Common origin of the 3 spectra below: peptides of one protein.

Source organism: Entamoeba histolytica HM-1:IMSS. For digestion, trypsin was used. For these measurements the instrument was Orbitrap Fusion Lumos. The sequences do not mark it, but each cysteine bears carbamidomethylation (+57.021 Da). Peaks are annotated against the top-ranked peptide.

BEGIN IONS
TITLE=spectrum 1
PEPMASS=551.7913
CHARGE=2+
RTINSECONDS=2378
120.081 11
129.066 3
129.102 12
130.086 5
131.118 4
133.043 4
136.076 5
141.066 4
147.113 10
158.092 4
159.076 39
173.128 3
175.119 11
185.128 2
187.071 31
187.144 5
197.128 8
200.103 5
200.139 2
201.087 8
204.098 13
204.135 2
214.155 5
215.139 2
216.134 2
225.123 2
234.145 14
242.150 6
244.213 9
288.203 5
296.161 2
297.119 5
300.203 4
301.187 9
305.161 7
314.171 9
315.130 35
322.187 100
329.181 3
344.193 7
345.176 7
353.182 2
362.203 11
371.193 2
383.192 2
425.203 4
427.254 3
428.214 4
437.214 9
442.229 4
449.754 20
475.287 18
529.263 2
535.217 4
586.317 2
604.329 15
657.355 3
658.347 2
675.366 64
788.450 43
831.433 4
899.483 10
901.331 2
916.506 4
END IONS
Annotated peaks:
* 675.366 = y_6
* 788.450 = y_7
* 159.076 = a_2
* 315.130 = b_3
* 187.071 = b_2
* 449.754 = y_8-H2O++
* 475.287 = y_4
* 604.329 = y_5
* 234.145 = y_2
* 129.102 = y_1-H2O
* 362.203 = y_3
* 899.483 = y_8-NH3
* 147.113 = y_1
* 314.171 = internal IAE
* 201.087 = internal AE
* 345.176 = y_3-NH3
* 344.193 = y_3-H2O
* 242.150 = internal QI
* 214.155 = internal QI-CO
* 200.103 = internal AQ
* 297.119 = b_3-H2O
* 130.086 = y_1-NH3
* 916.506 = y_8
* 442.229 = internal QIAE
* 428.214 = b_4
* 329.181 = y_6-H2O++
* 657.355 = y_6-H2O
* 427.254 = internal IAEL
* 586.317 = y_5-H2O
* 216.134 = y_2-H2O
* 296.161 = internal IAE-H2O
* 185.128 = internal IA
* 371.193 = internal ELQ
* 658.347 = y_6-NH3
* 353.182 = internal ELQ-H2O
Likeliest peptide: DAQIAELQSK
Certainty: confident, 99%

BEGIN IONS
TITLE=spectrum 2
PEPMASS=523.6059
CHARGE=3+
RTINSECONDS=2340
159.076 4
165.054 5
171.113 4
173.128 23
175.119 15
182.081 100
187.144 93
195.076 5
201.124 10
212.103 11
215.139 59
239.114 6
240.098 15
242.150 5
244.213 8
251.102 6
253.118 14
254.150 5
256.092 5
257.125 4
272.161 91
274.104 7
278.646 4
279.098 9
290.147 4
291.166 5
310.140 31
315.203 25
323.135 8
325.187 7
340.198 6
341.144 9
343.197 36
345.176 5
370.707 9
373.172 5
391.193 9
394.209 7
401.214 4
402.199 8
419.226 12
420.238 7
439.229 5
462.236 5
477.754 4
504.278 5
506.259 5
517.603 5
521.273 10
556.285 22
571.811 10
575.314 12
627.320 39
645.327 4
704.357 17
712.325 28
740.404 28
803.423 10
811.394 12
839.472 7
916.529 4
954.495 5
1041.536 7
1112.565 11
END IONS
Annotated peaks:
* 272.161 = internal TVA
* 627.320 = y_6
* 712.325 = b_7-H2O
* 740.404 = y_7
* 556.285 = y_5
* 240.098 = b_2-NH3
* 811.394 = b_8-H2O
* 419.226 = y_4
* 1112.565 = y_11
* 521.273 = y_10++
* 341.144 = b_3-NH3
* 370.707 = y_7++
* 402.199 = y_4-NH3
* 274.104 = internal ASD
* 1041.536 = y_10
* 839.472 = y_8
* 420.238 = y_8++
* 239.114 = b_2-H2O
* 954.495 = y_9
* 256.092 = internal ASD-H2O
* 517.603 = precursor-H2O+++
* 373.172 = internal VASD
* 254.150 = internal TVA-H2O
* 439.229 = b_4-H2O
* 291.166 = y_3
* 278.646 = y_5++
* 401.214 = y_4-H2O
* 257.125 = b_2
* 477.754 = y_9++
Likeliest peptide: QQTVASDVLAHQGSK
Certainty: confident, 99%
Probable second peptide in the scan: YDM[Oxidation]PNKVEAITDR, 3+, precursor 523.25. Ions: y_1 175.119, b_2 279.098, y_2 290.147, y_3 391.193, y_4 504.278, y_5 575.314, y_6 704.357, y_7 803.423

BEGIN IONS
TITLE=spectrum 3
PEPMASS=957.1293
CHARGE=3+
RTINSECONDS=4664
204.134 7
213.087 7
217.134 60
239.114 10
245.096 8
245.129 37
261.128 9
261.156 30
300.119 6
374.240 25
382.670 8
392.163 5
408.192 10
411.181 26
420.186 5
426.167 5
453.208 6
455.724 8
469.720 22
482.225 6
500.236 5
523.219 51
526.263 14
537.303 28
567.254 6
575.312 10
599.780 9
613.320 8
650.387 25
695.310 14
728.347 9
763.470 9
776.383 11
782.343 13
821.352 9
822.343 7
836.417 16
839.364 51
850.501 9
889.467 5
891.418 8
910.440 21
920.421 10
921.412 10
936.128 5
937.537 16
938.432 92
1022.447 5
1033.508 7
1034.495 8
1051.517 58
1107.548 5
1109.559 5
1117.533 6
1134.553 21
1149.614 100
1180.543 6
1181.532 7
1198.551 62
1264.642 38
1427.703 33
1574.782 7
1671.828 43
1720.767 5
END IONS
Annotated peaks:
* 1149.614 = y_11
* 938.432 = b_9
* 1198.551 = b_11
* 217.134 = internal PF-CO
* 1051.517 = b_10
* 839.364 = b_8
* 523.219 = internal PFYD
* 1671.828 = y_15
* 1264.642 = y_12
* 245.129 = internal PF
* 1427.703 = y_13
* 261.156 = y_3
* 537.303 = y_5
* 411.181 = b_8-H2O++
* 374.240 = y_4
* 650.387 = y_6
* 469.720 = b_9++
* 1134.553 = b_11-CH4SO
* 910.440 = a_9
* 836.417 = y_15++
* 937.537 = y_9
* 526.263 = b_10++
* 695.310 = b_6
* 782.343 = b_7
* 239.114 = b_2
* 575.312 = y_11++
* 408.192 = internal PFY
* 920.421 = b_9-H2O
* 921.412 = b_9-NH3
* 821.352 = b_8-H2O
* 599.780 = b_11++
* 763.470 = y_7
* 850.501 = y_8
* 261.128 = internal LM[Oxidation]
* 382.670 = b_7-H2O++
* 245.096 = internal M[Oxidation]P
* 1034.495 = b_10-NH3
* 613.320 = internal PDSSIL
* 1181.532 = b_11-NH3
* 1574.782 = y_14
* 822.343 = b_8-NH3
* 204.134 = y_2
* 213.087 = internal DP
* 1033.508 = b_10-H2O
* 567.254 = b_5
* 300.119 = internal PDS
* 453.208 = b_4
* 1180.543 = b_11-H2O
* 426.167 = internal FYD
* 500.236 = internal PDSSI
* 392.163 = internal M[Oxidation]PF
* 1720.767 = b_15
* 420.186 = b_8++
Likeliest peptide: HTVDNQSGVLM[Oxidation]PFYDPDSSILYLGGK
Certainty: confident, 99%

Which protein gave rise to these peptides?
Coronin (EHI_083590, C4M943).

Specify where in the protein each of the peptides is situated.
QQTVASDVLAHQGSK (204-218), HTVDNQSGVLMPFYDPDSSILYLGGK (259-284), DAQIAELQSK (418-427).

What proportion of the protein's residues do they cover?
Coverage: 51 of 433 residues, 12%.